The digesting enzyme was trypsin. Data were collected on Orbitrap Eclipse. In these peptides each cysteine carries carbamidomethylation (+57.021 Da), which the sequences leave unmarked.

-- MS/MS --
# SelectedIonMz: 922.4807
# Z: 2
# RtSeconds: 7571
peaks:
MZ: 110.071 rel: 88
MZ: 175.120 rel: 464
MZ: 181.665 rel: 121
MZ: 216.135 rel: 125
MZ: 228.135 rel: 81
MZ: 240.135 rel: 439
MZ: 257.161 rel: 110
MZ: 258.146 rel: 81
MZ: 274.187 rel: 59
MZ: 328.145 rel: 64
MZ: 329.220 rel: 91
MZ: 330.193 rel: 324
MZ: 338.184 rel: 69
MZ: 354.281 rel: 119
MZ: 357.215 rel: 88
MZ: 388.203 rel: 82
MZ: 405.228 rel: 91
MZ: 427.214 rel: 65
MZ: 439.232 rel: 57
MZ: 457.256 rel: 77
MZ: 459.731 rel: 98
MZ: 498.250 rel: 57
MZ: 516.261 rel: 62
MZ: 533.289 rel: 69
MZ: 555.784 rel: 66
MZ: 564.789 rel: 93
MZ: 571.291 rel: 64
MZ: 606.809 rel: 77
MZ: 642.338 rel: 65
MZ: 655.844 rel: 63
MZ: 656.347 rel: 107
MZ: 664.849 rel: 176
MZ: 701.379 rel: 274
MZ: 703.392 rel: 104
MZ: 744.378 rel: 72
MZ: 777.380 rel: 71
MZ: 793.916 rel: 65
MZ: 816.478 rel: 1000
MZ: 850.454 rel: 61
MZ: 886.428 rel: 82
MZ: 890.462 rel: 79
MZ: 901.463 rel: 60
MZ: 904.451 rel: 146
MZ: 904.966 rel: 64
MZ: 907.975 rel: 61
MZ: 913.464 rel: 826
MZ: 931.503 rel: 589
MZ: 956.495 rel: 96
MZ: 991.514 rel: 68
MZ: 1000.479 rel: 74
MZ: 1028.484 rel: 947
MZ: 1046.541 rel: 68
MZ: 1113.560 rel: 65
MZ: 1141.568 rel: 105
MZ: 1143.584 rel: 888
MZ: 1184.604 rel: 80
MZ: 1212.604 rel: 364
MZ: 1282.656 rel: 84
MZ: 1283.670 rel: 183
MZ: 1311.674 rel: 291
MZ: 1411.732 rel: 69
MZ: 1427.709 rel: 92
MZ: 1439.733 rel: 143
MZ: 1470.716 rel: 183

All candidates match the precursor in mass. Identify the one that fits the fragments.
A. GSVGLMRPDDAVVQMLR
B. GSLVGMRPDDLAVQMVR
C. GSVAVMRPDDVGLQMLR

Final answer: B, GSLVGMRPDDLAVQMVR.

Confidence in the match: 99%
Fragment ions: 175.12 y1, 228.14 VQ internal, 240.14 b3-H2O, 257.16 y2-NH3, 258.15 b3, 274.19 y2, 329.22 a4, 357.22 b4, 388.20 y3-NH3, 405.23 y3, 457.26 y8-H2O++, 516.26 y4-NH3, 533.29 y4, 571.29 b11++, 606.81 b12++, 656.35 b13++, 701.38 b7, 703.39 y6, 744.38 y13++, 777.38 b15-NH3++, 793.92 y14++, 816.48 y7, 850.45 y15++, 913.46 b9, 931.50 y8, 1028.48 b10, 1046.54 y9, 1141.57 b11, 1143.58 y10, 1184.60 a12, 1212.60 b12, 1282.66 y11-NH3, 1311.67 b13, 1411.73 a14, 1439.73 b14, 1470.72 y13-NH3